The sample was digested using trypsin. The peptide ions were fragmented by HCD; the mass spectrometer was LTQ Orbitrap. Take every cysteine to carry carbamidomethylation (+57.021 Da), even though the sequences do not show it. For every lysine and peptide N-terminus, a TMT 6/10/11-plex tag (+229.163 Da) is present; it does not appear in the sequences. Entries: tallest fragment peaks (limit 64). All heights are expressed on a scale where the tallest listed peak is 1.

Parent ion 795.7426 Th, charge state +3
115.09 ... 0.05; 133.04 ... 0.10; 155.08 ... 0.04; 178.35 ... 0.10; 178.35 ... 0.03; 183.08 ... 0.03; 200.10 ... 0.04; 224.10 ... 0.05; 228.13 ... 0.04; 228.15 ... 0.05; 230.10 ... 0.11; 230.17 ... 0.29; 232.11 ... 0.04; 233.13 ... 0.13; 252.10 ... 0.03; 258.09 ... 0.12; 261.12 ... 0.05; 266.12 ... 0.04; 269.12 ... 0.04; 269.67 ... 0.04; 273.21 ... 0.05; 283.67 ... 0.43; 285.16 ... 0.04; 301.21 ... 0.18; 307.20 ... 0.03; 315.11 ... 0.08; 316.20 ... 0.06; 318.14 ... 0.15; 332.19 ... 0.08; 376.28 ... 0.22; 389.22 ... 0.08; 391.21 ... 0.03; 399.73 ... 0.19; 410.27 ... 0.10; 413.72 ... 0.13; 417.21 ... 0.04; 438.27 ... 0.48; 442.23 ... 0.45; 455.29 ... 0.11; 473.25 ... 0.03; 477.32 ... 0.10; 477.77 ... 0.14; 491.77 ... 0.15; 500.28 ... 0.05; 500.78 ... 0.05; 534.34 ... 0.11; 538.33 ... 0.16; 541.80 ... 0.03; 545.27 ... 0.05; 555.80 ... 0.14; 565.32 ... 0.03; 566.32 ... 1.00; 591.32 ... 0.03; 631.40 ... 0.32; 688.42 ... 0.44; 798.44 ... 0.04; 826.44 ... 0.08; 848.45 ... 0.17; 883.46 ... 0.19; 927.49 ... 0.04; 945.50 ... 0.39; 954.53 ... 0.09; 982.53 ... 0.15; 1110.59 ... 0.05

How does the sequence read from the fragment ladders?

Neutral precursor mass: 2384.206 Da, from m/z 795.7426 at charge 3+.

y series | from C-terminus | start H2O + H+ (19.018):
y1 376.28: +357.26 = K(+229.16)
y2 477.32: +101.04 = T
y3 534.34: +57.02 = G
y4 631.40: +97.06 = P
y5 688.42: +57.02 = G
y6 848.45: +160.03 = C(+57.02)
y7 945.50: +97.05 = P
Spacing between the final y ion and MH+: 1439.71 = a gap, left open

From a start of one proton (1.007), the b ions read from the N-terminal end:
b1 301.21: +300.20 = A with the terminal +229.16
b2 438.27: +137.06 = H
b3 566.32: +128.05 = Q
b5 826.44: +260.12 = tentatively L/I + M(+15.99), or P + Y, order unknown
b6 883.46: +57.02 = G
b7 982.53: +99.07 = V
b8 1110.59: +128.06 = Q

Across the two ladders, b 1110.59 to the complement of y 945.50: 330.13 = a gap, left open

Reading, N- to C-terminus: AHQ[260.12 Da]GVQ[330.13 Da]PCGPGTK (unresolved stretches are given as masses).

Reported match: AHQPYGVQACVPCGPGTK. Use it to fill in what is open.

260.12: PY, 260.116 by calculation
330.13: AC(cam)V, 330.136 by calculation
The peptide's calculated mass is 2384.214 Da.

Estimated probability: 99%
Labelled peaks: 133.04 -> imm. C(cam); 155.08 -> int GP; 200.10 -> int QA; 228.13 -> int VQ; 230.10 -> int PC-CO; 230.17 -> cleaved tag; 233.13 -> int PY-CO; 258.09 -> int PC; 261.12 -> int PY; 266.12 -> int HQ; 273.21 -> a(1); 283.67 -> b(3)++; 285.16 -> int GVQ; 301.21 -> b(1); 307.20 -> y(4)-H2O++; 315.11 -> int PCG; 316.20 -> y(4)++; 318.14 -> int PYG; 332.19 -> b(4)++; 376.28 -> y(1); 410.27 -> a(2); 413.72 -> b(5)++; 417.21 -> int PYGV; 438.27 -> b(2); 442.23 -> b(6)++; 473.25 -> y(7)++; 477.32 -> y(2); 491.77 -> b(7)++; 534.34 -> y(3); 538.33 -> a(3); 545.27 -> int PYGVQ; 555.80 -> b(8)++; 566.32 -> b(3); 591.32 -> b(9)++; 631.40 -> y(4); 688.42 -> y(5); 798.44 -> a(5); 826.44 -> b(5); 848.45 -> y(6); 883.46 -> b(6); 927.49 -> y(7)-H2O; 945.50 -> y(7); 954.53 -> a(7); 982.53 -> b(7); 1110.59 -> b(8)